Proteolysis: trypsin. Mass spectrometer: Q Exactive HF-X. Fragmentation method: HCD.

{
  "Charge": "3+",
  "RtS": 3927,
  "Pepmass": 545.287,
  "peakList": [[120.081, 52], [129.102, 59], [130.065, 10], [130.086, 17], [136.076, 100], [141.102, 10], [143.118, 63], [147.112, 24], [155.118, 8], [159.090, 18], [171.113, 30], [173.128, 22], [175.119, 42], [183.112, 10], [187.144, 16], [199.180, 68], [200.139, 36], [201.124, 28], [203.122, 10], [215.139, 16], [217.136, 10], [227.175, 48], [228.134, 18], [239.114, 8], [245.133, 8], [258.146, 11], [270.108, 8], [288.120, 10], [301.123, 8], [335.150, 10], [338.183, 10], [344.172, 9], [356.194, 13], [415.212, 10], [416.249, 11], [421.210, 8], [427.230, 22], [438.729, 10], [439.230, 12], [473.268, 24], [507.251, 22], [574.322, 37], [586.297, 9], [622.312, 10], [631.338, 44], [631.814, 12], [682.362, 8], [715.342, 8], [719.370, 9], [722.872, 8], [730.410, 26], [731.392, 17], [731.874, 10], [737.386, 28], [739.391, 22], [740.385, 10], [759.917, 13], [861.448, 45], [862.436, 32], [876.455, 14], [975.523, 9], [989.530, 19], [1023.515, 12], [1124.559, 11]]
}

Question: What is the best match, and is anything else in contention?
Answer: NIQAIEDIYTGPATK (0.99)

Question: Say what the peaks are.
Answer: {"y1-H2O": 129.102, "y1-NH3": 130.086, "imm(Y)": 136.076, "y1": 147.112, "a2": 200.139, "b2": 228.134, "b3-H2O": 338.183, "b3": 356.194, "y4": 416.249, "b4": 427.230, "y5": 473.268, "y6": 574.322, "y7-H2O": 719.370, "y7": 737.386}

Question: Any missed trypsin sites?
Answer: No missed sites.